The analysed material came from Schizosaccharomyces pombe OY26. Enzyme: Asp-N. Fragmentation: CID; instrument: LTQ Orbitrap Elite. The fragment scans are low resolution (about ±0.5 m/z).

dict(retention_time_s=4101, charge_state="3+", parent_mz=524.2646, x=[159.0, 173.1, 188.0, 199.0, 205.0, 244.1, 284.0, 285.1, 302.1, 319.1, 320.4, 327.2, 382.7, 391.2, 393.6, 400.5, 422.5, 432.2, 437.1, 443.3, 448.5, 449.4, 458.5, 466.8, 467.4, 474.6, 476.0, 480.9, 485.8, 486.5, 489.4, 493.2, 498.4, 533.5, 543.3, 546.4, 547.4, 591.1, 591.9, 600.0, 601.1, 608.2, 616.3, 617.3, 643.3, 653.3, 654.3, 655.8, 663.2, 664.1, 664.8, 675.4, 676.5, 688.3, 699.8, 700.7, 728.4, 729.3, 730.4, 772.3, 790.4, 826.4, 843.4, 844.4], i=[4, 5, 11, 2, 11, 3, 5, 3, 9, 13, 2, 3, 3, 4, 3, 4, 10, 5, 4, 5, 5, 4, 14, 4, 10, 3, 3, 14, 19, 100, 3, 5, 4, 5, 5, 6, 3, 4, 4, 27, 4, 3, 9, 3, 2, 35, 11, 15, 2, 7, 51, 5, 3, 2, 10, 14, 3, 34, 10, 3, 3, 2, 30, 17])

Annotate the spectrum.
y5	653.3
y9++	600.0
y10++	664.8
y11++	699.8
y12++	728.4
b2	173.1
b3	244.1
b6	643.3
b7	790.4
b12+++	480.9
y5 13C	654.3

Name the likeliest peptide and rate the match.
1) DGAENRFKFSRML, very high, 99%

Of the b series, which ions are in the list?
b2, b3, b6, b7 and b12.

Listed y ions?
y5, y9, y10, y11 and y12.

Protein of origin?
Multifunctional protein ura1 (ura1, Q09794), residues 1124 to 1136.